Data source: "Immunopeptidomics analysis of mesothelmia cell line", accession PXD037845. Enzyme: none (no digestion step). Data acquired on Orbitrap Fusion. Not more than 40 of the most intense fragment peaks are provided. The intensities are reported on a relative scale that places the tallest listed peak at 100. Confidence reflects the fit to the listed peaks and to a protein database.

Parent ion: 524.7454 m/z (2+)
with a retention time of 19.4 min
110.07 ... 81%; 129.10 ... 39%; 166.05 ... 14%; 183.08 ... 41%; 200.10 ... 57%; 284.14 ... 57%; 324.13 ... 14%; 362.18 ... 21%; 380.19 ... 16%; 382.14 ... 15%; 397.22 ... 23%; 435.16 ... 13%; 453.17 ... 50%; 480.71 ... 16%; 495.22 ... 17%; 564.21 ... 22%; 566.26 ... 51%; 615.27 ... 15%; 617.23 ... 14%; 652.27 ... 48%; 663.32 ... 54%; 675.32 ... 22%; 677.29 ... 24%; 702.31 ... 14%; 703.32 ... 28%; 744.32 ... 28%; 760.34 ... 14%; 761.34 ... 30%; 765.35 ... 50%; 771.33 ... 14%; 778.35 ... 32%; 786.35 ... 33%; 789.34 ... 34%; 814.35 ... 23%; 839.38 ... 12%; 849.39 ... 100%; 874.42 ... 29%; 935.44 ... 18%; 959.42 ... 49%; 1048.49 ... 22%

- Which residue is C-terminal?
  The residue is alanine (A).

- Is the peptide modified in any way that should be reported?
  The answer is no.

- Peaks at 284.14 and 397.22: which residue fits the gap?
  A difference of 113.08 is observed; it matches leucine or isoleucine (L/I), residue mass 113.08.

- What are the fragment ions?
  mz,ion
284.14,y(3) +HGA
397.22,y(4) +L
663.32,y(6) +HE
778.35,y(7) +D
849.39,y(8) +A
200.10,b(2) +AQ
652.27,b(6)
765.35,b(7) +L
760.34,y(7)-H2O
480.71,y(9)-NH3²⁺
183.08,b(2)-NH3
1048.49,p
324.13,int(ADH)
362.18,int(HEL-H2O)
380.19,int(HEL)
382.14,int(DHE)
453.17,int(ADHE)
495.22,int(DHEL)
110.07,immonium H

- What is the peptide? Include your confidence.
  AQADHELHGA
Confidence: 99%

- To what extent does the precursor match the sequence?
  The theoretical m/z is 524.7440, which gives an error of +2.7 ppm.

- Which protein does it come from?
  Protein mono-ADP-ribosyltransferase PARP10 (PARP10, Q53GL7), residues 67 to 76.